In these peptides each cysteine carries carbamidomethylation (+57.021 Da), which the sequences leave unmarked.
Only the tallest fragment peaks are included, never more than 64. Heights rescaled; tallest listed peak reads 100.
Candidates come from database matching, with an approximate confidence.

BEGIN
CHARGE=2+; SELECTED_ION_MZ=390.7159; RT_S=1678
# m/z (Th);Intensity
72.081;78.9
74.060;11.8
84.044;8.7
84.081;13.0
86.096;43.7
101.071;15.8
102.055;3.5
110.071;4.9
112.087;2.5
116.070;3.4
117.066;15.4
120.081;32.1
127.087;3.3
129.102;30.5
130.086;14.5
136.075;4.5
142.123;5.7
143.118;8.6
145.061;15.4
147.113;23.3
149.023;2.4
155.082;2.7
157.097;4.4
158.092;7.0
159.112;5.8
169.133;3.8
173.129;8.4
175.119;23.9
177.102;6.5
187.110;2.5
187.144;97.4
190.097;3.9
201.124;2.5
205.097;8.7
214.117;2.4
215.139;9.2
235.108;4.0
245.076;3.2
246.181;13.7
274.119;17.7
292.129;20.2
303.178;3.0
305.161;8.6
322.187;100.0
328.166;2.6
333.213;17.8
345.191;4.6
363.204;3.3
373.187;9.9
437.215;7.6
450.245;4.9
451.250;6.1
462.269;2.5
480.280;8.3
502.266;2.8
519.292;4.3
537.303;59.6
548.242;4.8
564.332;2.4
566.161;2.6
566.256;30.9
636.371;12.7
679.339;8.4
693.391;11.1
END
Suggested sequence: SGVGFSVK, 99%
Elemental formula: C35H57N9O11 | Error: -0.6 ppm | Bonds covered: 7 of 7 | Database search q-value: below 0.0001 | Protein: Transmembrane protein (TGME49_253370, S8GTD8) | Protein positions: 589-596 | Order not shown by the fragments: none
Marked peaks: y1 +K 147.113, y2 +V 246.181, y3 +S 333.213, y4 +F 480.280, y5 +G 537.303, y6 +V 636.371, y7 +G 693.391, b2 +SG 145.061, y1-H2O 129.102, y1-NH3 130.086, y4-H2O 462.269, y5-H2O 519.292, a2 117.066, internal GVG 214.117, internal GFS-H2O 274.119, internal GFS 292.129, Imm-V 72.081, Imm-K-NH3 84.081, Imm-F 120.081

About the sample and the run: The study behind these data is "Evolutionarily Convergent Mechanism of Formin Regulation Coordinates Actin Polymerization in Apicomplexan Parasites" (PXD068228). In terms of species, the sample is from Toxoplasma gondii ME49. Recorded for this sample: strain: ME49; extract: in-gel tryptic digest. The digest was prepared with trypsin. Analysis was carried out on Orbitrap Eclipse.